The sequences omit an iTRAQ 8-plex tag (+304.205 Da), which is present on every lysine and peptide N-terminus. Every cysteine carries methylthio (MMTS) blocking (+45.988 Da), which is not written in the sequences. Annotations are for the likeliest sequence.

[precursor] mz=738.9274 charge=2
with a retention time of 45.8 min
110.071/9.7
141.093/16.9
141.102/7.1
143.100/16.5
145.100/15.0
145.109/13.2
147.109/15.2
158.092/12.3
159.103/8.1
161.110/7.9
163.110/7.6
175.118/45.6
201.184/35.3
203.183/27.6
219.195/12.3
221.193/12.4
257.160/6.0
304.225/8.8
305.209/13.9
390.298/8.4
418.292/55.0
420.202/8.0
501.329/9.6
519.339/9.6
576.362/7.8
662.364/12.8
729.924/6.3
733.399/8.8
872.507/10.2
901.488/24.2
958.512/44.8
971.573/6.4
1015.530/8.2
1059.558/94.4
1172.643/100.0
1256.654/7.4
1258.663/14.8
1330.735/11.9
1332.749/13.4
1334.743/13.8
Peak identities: 175.118 is y1 | 662.364 is y6 | 733.399 is y7 | 901.488 is y9 | 958.512 is y10 | 1059.558 is y11 | 418.292 is b1 | 519.339 is b2 | 576.362 is b3 | 872.507 is b7 | 971.573 is b8 | 158.092 is y1-NH3 | 257.160 is y2-NH3 | 501.329 is b2-H2O | 390.298 is a1 | 729.924 is p-H2O²⁺ | 305.209 is tag ion
Assignment: LTGPAAGVMTVR
Confidence in the match: firm, 99%
PTMs: only the fixed ones
Monoisotopic mass: 1475.8437 Da
Error: -2.3 ppm
Bonds covered: 8 of 11
Observed mass: 1475.840 Da
Order not fixed by the main ion series: P4-A5, M9-V11

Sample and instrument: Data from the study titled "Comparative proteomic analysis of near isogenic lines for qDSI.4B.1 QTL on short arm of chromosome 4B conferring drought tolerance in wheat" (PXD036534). Sample source (organism): Triticum aestivum. Experimental condition: strain: near-isogenic line pair qDSI.4B.1-8; material: flag leaf; time: 7 days after anthesis; fraction: 8. Proteins were digested with trypsin. The peptides were measured on Q Exactive HF.